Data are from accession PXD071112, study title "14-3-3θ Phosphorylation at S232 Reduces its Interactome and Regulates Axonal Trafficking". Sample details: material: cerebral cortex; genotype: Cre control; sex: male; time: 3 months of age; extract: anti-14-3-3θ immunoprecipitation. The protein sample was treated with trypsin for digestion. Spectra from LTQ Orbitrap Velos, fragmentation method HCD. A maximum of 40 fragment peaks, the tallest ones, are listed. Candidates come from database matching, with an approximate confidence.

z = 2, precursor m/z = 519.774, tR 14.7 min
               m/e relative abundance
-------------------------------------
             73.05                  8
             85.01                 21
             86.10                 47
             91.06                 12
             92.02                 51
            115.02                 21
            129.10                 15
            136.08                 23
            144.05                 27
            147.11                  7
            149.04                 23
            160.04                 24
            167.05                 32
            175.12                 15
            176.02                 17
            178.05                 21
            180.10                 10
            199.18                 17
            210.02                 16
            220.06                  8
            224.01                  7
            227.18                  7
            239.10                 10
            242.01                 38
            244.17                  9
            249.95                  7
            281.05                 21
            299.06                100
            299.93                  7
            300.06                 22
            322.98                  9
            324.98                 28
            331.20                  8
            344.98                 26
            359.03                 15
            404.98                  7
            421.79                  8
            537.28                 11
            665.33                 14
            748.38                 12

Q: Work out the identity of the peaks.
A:
86.10: imm. L/I
136.08: imm. Y
199.18: a2
175.12: y1
665.33: b5
537.28: y4
227.18: b2

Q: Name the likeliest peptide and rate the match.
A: ILM[+15.9949]QYQAR, probability 99%

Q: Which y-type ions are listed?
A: y1 and y4.

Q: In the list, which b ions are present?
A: b2 and b5.

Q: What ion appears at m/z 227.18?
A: Assignment for m/z 227.18: b2, i.e. the first 2 residues (IL), charge 1+.

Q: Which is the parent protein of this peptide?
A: Ras/Rap GTPase-activating protein SynGAP (Syngap1, F6SEU4), residues 1230 to 1237.